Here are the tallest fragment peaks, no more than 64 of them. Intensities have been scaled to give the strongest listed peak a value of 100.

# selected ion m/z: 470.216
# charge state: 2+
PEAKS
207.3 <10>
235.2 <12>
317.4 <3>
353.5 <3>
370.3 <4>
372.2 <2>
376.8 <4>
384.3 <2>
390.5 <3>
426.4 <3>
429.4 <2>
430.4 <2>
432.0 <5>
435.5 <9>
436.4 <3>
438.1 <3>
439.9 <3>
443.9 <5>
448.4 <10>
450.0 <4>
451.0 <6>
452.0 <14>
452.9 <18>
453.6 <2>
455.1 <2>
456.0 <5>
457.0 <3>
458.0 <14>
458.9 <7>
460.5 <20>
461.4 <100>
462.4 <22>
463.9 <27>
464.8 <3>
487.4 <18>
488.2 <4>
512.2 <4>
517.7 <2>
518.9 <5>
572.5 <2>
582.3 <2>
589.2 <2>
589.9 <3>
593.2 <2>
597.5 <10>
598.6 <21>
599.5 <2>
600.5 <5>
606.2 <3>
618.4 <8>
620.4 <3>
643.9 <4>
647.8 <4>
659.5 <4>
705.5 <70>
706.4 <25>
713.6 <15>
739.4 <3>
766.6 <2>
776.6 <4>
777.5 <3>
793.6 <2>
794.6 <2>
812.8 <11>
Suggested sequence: YASMPQDK
P(correct): 99%
Mods: none
Theoretical neutral mass: 938.4168 Da
Intensity explained: 43%
Measured neutral mass: 938.417 Da
Residues whose order the peaks leave open: Y1-A2, P5-K8
Fragment assignments: precursor-H2O 2+ (461.4) | y6 (705.5) | y6 isotope (706.4) | y4 (487.4) | b2 (235.2) | a2 (207.3) | y5 (618.4) | y5-H2O (600.5) | y4 isotope (488.2)

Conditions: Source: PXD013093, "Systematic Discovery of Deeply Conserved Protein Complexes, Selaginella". Organism(s): Selaginella moellendorffii. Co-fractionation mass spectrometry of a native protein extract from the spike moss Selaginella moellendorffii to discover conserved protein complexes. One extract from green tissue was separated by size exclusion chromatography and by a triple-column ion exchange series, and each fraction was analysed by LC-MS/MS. Conditions of this sample: run type: fraction series; material: green tissue; extract: native protein extract, size exclusion chromatography; fraction: SEC fraction 03. Proteolysis: trypsin. Acquisition instrument: Orbitrap Fusion Lumos. The fragment scans are low resolution (about ±0.5 m/z).